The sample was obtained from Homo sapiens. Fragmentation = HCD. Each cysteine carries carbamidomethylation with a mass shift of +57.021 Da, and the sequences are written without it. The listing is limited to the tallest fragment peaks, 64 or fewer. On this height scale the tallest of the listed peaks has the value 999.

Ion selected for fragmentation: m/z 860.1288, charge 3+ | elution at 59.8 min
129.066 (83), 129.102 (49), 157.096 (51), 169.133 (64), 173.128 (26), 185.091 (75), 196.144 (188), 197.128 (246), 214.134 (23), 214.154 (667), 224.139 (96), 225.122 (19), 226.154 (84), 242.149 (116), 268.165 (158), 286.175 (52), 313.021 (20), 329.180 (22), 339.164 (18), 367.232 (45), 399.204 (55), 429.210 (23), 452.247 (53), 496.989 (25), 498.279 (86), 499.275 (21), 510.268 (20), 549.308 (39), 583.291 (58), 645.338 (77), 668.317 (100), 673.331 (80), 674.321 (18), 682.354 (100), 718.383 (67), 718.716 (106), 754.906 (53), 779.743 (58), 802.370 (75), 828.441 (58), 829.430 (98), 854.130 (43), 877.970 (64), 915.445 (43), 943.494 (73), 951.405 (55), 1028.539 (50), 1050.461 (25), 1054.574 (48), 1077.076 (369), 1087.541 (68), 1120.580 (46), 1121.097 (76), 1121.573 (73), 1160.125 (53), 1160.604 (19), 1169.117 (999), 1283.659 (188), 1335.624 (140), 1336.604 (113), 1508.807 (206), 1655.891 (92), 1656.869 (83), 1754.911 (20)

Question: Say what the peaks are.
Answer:
* 1169.117 = y21^2+
* 214.154 = a2
* 1077.076 = y19^2+
* 197.128 = int(PV)
* 1508.807 = y13
* 1283.659 = y11
* 268.165 = int(PGL)
* 242.149 = b2
* 224.139 = b2-H2O
* 1655.891 = y14
* 226.154 = int(PK)
* 673.331 = y5
* 645.338 = int(PGLMVF)
* 185.091 = int(PS)
* 802.370 = y6
* 943.494 = y16^2+
* 1087.541 = y9
* 169.133 = int(PV-CO)
* 877.970 = y15^2+
* 779.743 = y21^3+
* 583.291 = int(PSPGLM)
* 828.441 = y14^2+
* 399.204 = int(PGLM)
* 1160.125 = y21-H2O^2+
* 452.247 = int(PSPGL)
* 754.906 = y13^2+
* 286.175 = int(TAL)
* 157.096 = int(PS-CO)
* 1028.539 = y18^2+
* 1120.580 = y20^2+
* 854.130 = p-H2O^3+
* 915.445 = y7
* 510.268 = y4
* 1160.604 = y21-NH3^2+
* 225.122 = b2-NH3
* 339.164 = int(PSPG)

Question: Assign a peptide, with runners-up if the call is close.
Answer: QIPSPGLMVFPKPVTALEYTFSR 0.99